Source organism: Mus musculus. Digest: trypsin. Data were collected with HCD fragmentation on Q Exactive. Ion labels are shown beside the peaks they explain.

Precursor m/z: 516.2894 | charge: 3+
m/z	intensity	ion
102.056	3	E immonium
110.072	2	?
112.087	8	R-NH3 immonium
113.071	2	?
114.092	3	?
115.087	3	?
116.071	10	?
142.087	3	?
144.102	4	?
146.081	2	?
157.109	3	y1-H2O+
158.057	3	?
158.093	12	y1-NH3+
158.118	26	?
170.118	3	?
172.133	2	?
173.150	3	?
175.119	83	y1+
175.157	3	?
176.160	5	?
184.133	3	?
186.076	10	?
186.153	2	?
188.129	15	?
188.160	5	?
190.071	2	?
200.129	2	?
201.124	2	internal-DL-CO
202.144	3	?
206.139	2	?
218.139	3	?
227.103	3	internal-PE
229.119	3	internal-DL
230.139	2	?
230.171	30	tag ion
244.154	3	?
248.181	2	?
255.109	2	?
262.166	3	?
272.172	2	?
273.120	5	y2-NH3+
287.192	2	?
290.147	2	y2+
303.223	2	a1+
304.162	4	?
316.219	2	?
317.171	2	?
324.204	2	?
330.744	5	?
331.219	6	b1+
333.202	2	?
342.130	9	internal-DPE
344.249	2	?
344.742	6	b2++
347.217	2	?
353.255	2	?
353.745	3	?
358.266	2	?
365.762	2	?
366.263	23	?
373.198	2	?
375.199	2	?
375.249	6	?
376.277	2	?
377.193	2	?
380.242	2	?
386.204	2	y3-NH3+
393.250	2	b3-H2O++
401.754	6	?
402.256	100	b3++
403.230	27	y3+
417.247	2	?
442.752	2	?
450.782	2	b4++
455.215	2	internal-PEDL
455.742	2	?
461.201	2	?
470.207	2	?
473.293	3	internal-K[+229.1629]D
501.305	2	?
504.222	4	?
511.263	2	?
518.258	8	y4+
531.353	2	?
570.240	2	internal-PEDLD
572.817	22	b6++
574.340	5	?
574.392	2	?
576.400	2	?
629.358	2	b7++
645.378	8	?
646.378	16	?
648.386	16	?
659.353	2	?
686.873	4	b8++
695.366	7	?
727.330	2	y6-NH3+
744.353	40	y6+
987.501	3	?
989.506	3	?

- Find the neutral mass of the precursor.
  With 1.00728 as the proton mass, (m/z − 1.00728) × 3 = 1545.846 Da.

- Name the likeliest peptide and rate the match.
  1. [+229.1629]-TK[+229.1629]DPEDLDR: confident

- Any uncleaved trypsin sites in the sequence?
  Missed sites: 1, after K2.

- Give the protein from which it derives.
  Nexilin (Nexn, Q7TPW1), residues 121 to 129.